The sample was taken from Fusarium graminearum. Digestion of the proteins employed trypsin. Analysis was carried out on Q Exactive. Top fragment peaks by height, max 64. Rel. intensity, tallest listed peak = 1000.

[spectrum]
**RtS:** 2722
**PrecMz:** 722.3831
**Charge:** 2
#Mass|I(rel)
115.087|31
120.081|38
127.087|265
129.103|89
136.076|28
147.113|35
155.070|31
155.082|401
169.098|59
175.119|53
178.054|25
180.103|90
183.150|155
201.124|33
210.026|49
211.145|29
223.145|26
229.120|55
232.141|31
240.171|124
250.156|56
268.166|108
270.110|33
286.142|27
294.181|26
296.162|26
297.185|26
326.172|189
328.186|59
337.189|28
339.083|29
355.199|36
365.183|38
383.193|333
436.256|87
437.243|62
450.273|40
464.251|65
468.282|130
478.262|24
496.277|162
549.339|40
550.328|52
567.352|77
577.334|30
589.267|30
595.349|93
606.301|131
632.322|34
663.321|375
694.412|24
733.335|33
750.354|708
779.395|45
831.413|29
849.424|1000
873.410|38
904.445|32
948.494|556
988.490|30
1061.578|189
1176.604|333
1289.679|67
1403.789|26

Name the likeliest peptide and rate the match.
GPIDLVVSGPNYGR
ID confidence: 99%
Could also be: none in contention

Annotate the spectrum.
175.119: y1 | 232.141: y2 | 606.301: y5 | 663.321: y6 | 750.354: y7 | 849.424: y8 | 948.494: y9 | 1061.578: y10 | 1176.604: y11 | 1289.679: y12 | 155.082: b2 | 268.166: b3 | 383.193: b4 | 496.277: b5 | 595.349: b6 | 694.412: b7 | 733.335: y7-NH3 | 831.413: y8-H2O | 250.156: b3-H2O | 365.183: b4-H2O | 478.262: b5-H2O | 577.334: b6-H2O | 127.087: a2 | 240.171: a3 | 355.199: a4 | 468.282: a5 | 567.352: a6 | 183.150: internal PI-CO | 201.124: internal ID-CO | 211.145: internal PI | 229.120: internal ID | 326.172: internal PID | 328.186: internal DLV | 136.076: immonium Y